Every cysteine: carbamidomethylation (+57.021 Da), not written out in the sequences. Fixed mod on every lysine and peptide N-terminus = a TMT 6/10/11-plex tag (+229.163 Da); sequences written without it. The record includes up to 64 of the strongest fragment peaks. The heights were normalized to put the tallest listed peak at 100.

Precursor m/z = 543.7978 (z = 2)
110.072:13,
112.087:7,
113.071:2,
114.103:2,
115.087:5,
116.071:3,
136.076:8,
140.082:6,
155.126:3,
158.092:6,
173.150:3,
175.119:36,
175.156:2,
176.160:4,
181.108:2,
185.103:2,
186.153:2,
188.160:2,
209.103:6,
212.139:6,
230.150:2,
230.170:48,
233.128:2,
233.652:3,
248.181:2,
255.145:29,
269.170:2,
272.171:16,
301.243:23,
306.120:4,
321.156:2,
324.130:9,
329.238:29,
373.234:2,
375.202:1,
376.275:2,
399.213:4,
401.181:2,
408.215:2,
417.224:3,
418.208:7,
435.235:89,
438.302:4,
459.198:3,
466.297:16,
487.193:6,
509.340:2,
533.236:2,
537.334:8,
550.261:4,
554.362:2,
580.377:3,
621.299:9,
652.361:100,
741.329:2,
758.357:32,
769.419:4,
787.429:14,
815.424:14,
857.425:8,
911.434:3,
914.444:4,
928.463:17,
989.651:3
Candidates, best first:
1) VHADYPR, probability 99%
Monoisotopic mass: 1085.5821 Da
Share of listed intensity explained: 84%
Bonds covered: 6 of 6
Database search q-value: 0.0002
Precursor neutral mass: 1085.581 Da
Identified fragments: imm H at 110.072; imm R-NH3 at 112.087; imm Y at 136.076; y1-NH3 at 158.092; y1 at 175.119; int(HA-CO) at 181.108; int(HA) at 209.103; whole tag at 230.170; y2-NH3 at 255.145; y2 at 272.171; a1 at 301.243; int(HAD) at 324.130; b1 at 329.238; b5-H2O++ at 399.213; b5++ at 408.215; y3-H2O at 417.224; y3-NH3 at 418.208; y3 at 435.235; a2 at 438.302; b2 at 466.297; int(HADY) at 487.193; a3 at 509.340; y4-NH3 at 533.236; b3 at 537.334; y4 at 550.261; y5 at 621.299; b4 at 652.361; y6-NH3 at 741.329; y6 at 758.357; a5 at 787.429; b5 at 815.424

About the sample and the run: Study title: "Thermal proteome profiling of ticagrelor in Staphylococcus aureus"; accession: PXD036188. Taxonomy: Staphylococcus aureus. Protein cleavage by trypsin. The data come from Q Exactive.